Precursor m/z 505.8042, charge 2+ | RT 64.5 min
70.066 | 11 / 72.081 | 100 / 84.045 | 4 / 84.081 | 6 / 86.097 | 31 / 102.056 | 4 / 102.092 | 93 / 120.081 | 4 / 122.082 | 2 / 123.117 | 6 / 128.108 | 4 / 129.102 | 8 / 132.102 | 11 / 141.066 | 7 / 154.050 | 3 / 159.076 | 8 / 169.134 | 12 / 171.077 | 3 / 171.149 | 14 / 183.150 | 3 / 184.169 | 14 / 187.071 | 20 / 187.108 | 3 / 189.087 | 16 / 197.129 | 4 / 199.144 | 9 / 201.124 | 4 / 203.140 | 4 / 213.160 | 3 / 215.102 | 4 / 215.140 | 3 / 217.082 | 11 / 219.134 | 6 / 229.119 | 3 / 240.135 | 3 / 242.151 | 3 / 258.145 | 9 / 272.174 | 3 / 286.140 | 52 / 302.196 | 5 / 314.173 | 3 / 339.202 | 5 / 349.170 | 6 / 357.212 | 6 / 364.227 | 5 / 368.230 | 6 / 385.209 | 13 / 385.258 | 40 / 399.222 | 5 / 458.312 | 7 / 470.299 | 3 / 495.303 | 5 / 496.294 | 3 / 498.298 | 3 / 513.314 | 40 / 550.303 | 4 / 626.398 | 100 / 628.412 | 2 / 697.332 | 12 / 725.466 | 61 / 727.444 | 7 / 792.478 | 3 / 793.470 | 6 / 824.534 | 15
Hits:
1) ADVVLQPRL | confident, 99%
Modified residues: none | Calculated monoisotopic mass: 1009.5920 Da | Error: +1.8 ppm | Explained intensity: 67% | Cleavages seen: 6 of 8 | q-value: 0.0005 | From protein: Mitochondrial-processing peptidase subunit alpha (PMPCA, Q10713) | Residues: 168-176
Fragment ions:
imm P 70.066
imm V 72.081
imm Q-NH3 84.045
imm L/I 86.097
y1 132.102
a2 159.076
VV-CO internal 171.149
b2 187.071
DV-CO internal 187.108
VV internal 199.144
VL internal 213.160
DV internal 215.102
LQ internal 242.151
a3 258.145
b3 286.140
DVV internal 314.173
LQP internal 339.202
a4 357.212
y3-NH3 368.230
b4 385.209
y3 385.258
a5 470.299
y4-H2O 495.303
b5 498.298
y4 513.314
y5 626.398
y6 725.466
y7 824.534

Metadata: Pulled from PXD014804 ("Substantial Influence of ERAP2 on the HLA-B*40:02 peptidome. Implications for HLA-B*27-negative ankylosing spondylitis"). Biological source: Homo sapiens. Sample details: strain: HMy2.C1R transfected with HLA-B*40:02; material: B lymphoblastoid cells; extract: HLA class I-bound peptides (W6/32 immunoaffinity, acid elution). No protease was used to prepare these peptides. Tandem mass spectra were obtained on Q Exactive by means of HCD fragmentation.